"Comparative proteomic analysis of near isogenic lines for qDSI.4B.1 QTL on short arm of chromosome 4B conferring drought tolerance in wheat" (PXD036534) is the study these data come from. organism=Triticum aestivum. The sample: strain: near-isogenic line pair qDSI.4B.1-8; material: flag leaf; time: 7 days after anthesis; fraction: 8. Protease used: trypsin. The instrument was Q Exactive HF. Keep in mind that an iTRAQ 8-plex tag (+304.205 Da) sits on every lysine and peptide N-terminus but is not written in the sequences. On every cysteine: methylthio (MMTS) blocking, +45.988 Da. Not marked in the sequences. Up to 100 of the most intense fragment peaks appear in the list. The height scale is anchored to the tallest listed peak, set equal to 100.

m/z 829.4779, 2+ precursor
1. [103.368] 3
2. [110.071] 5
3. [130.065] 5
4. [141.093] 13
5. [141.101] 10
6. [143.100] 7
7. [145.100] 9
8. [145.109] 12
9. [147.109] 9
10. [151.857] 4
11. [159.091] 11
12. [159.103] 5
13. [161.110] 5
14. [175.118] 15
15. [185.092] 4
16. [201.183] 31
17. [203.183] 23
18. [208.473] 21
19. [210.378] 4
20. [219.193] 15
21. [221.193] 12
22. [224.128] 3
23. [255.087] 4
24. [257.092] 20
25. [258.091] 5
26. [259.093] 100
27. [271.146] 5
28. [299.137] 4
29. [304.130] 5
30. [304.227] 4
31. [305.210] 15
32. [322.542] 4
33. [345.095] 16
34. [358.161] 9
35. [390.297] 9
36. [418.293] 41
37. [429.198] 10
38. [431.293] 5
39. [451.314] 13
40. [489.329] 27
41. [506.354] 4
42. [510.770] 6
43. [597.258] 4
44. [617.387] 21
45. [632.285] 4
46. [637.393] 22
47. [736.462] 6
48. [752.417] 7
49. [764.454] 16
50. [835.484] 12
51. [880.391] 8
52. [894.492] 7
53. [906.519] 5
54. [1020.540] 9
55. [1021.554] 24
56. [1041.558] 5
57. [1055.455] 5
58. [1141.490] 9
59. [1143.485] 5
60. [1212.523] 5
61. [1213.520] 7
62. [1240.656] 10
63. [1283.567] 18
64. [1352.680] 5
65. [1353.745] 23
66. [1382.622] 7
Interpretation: LAQFAADWK, confident, 99%
Mods: only the fixed ones
Mass error: -2.2 ppm
Share of listed intensity explained: 32%
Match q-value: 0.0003
Peak annotations: 418.29 [b1], 489.33 [b2], 1021.55 [b7], 637.39 [y2], 617.39 [b3], 764.45 [b4], 305.21 [cleaved tag], 451.31 [y1], 835.48 [b5], 159.09 [immonium W], 1240.66 [y8], 390.30 [a1], 894.49 [y5], 752.42 [y3], 736.46 [a4], 906.52 [b6], 1041.56 [y6]